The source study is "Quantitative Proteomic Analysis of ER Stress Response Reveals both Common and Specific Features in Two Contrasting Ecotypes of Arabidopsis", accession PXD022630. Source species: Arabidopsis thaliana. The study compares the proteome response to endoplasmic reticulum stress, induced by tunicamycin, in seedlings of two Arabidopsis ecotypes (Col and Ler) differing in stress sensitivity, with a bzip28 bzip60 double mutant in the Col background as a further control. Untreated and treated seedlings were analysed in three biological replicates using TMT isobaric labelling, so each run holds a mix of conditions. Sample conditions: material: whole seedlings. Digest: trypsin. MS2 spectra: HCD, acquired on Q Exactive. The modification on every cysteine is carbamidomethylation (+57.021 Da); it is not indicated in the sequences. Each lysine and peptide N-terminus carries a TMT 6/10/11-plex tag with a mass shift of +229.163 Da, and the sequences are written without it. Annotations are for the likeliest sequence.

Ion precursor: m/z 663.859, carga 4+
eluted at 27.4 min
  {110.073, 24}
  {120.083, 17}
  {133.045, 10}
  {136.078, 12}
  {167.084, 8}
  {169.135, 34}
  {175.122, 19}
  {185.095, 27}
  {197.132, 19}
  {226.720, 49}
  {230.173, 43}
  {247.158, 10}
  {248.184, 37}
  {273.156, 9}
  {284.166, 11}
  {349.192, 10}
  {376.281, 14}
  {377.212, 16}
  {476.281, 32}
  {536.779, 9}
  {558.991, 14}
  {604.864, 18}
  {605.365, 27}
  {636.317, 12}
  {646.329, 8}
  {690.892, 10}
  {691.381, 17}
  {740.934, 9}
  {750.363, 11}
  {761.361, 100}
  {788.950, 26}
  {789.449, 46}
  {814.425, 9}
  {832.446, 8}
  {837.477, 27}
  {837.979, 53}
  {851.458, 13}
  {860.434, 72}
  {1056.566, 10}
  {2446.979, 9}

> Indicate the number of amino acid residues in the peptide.
Peptide length = 19 residues.

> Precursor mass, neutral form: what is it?
The m/z less the proton mass (1.00728), all multiplied by 4, is 2651.407 Da.

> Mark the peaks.
837.979 is y13^2+i, 789.449 is y12^2+i, 230.173 is cleaved tag, 476.281 is b2, 605.365 is y8^2+i, 837.477 is y13^2, 788.950 is y12^2, 175.122 is y1, 604.864 is y8^2, 120.083 is imm(F), 377.212 is b1, 851.458 is y7, 636.317 is b3, 750.363 is b4, 690.892 is y10^2, 133.045 is imm(C(cam)), 814.425 is b5-CH4SO

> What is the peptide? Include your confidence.
M[+15.9949]VCNQTPPVGDKPSLMTFR
Estimated confidence: very high, 99%

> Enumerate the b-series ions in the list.
b1, b2, b3 and b4.

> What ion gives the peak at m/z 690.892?
The signal at m/z 690.892 corresponds to y10^2, namely the last 10 residues (GDKPSLMTFR), charge 2+.